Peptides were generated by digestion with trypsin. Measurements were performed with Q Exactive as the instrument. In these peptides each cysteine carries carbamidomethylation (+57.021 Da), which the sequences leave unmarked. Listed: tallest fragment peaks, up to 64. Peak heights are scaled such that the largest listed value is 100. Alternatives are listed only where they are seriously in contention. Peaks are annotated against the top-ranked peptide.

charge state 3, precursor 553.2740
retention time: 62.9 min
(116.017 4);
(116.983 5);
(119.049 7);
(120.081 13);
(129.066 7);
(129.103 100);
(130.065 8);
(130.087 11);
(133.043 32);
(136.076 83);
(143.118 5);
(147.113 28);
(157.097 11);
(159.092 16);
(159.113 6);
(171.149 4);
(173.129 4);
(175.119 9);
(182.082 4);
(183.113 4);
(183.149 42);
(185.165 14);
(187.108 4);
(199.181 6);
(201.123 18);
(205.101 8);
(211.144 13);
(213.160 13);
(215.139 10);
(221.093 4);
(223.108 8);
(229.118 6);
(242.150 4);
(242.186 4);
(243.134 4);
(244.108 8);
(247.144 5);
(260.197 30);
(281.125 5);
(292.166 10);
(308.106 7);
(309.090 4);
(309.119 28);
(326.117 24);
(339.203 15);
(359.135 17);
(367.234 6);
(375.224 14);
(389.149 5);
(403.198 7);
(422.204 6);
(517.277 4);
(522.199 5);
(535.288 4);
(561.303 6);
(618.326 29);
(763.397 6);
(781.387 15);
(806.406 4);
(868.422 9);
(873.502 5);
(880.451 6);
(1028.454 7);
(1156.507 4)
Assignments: 147.113 y_1+, 260.197 y_2+, 375.224 y_3+, 561.303 y_4+, 618.326 y_5+, 781.387 y_6+, 868.422 y_7+, 1028.454 y_8+, 1156.507 y_9+, 292.166 b_2+, 129.103 y_1-H2O+, 130.087 y_1-NH3+, 242.186 y_2-H2O+, 339.203 int. PIQ, 359.135 int. GWD, 522.199 int. YGWD, 133.043 imm. C(cam), 136.076 imm. Y, 159.092 imm. W
Call: YKPIQCSYGWDLK [99%]
Mass error: +1.9 ppm | Precursor neutral mass: 1656.800 Da | Stretches of unproven order: Y1-K2, P3-I4